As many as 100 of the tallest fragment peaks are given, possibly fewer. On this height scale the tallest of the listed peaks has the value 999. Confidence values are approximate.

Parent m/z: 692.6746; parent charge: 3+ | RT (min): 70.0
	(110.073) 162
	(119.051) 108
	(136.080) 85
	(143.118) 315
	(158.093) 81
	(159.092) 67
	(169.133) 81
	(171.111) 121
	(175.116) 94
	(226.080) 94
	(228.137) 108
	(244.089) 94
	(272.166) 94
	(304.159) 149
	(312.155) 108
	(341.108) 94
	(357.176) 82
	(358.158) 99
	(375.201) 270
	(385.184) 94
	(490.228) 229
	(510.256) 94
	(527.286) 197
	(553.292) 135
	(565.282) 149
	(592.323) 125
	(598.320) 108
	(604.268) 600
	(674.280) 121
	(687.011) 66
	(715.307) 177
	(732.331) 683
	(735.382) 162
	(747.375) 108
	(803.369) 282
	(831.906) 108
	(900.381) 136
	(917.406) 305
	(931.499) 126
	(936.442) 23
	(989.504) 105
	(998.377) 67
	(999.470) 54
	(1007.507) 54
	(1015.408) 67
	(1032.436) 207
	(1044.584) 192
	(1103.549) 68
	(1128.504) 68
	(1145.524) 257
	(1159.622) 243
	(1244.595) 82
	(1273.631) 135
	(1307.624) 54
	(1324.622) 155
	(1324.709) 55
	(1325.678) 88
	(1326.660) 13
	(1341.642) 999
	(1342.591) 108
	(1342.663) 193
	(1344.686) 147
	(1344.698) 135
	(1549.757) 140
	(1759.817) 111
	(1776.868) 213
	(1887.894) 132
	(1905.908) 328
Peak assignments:
175.12 y1+
304.16 y2+
375.20 y3+
490.23 y4+
604.27 y5+
732.33 y6+
803.37 y7+
917.41 y8+
1032.44 y9+
1145.52 y10+
1244.60 y11+
1341.64 y12+
1549.76 y14+
831.91 y15++
1776.87 y16+
1905.91 y17+
171.11 b2+
527.29 b5+
598.32 b6+
735.38 b7+
931.50 b9+
1044.58 b10+
1159.62 b11+
1273.63 b12+
1344.69 b13+
158.09 y1-NH3+
715.31 y6-NH3+
358.16 y6-NH3++
900.38 y8-NH3+
1015.41 y9-NH3+
1128.50 y10-NH3+
1324.62 y12-NH3+
1759.82 y16-NH3+
1887.89 y17-H2O+
510.26 b5-NH3+
1326.66 b13-H2O+
143.12 a2+
687.01 precursor-NH3+++
228.14 internal NL
357.18 internal LEN
110.07 immonium H
First choice: GLENLAHPVLDNAQNDAER
Confidence in the match: 99%
PTMs: none; Calculated monoisotopic mass: 2075.0032 Da; Mass error: -0.6 ppm; Bonds covered: 17 of 18; Order not fixed by the main ion series: G1-L2

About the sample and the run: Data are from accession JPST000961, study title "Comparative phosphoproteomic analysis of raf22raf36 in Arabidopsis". Species sampled: Arabidopsis thaliana. The proteins underwent trypsin digestion. Instrument of acquisition: TripleTOF 5600.